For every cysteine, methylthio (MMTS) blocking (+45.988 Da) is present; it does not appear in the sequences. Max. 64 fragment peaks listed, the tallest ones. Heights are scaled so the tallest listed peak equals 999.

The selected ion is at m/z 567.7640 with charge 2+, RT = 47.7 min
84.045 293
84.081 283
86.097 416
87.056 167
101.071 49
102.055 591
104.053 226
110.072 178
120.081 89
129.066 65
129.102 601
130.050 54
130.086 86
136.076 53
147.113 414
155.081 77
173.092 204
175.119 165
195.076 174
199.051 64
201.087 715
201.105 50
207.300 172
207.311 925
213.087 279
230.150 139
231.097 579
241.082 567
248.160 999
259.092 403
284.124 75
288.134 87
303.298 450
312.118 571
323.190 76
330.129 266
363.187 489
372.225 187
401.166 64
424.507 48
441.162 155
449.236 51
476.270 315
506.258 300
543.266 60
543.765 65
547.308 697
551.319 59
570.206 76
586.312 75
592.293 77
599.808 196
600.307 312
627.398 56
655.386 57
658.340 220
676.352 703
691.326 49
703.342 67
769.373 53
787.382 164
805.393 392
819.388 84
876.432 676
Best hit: EEAEEALDTK (99%)
PTMs: none
Formula: C46H75N11O22
Calculated mass: 1133.5088 Da
Precursor error: +4.1 ppm
Explained intensity: 68%
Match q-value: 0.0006
Measured neutral mass: 1133.513 Da
Annotated peaks: 147.113 y(1), 248.160 y(2), 363.187 y(3), 476.270 y(4), 547.308 y(5), 676.352 y(6), 805.393 y(7), 876.432 y(8), 259.092 b(2), 330.129 b(3), 129.102 y(1)-H2O, 130.086 y(1)-NH3, 230.150 y(2)-H2O, 658.340 y(6)-H2O, 787.382 y(7)-H2O, 241.082 b(2)-H2O, 312.118 b(3)-H2O, 441.162 b(4)-H2O, 570.206 b(5)-H2O, 102.055 a(1), 231.097 a(2), 173.092 internal EA-CO, 201.087 internal EA, 401.166 internal AEEA, 84.045 immonium E-H2O, 84.081 immonium K-NH3, 86.097 immonium L/I

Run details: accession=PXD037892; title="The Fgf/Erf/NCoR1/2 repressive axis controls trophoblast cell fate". Organism: Mus musculus. Sample details: strain: TSGFP trophoblast stem cell line; material: trophoblast stem cells; genotype: Tbl1x-3xFlag overexpression; treatment: PD0325901; dose: 3 µM; extract: anti-FLAG co-immunoprecipitation of nuclear extract, on-bead digest; method: Q Exactive HF. The peptides result from digestion with trypsin. Peptides were fragmented with HCD.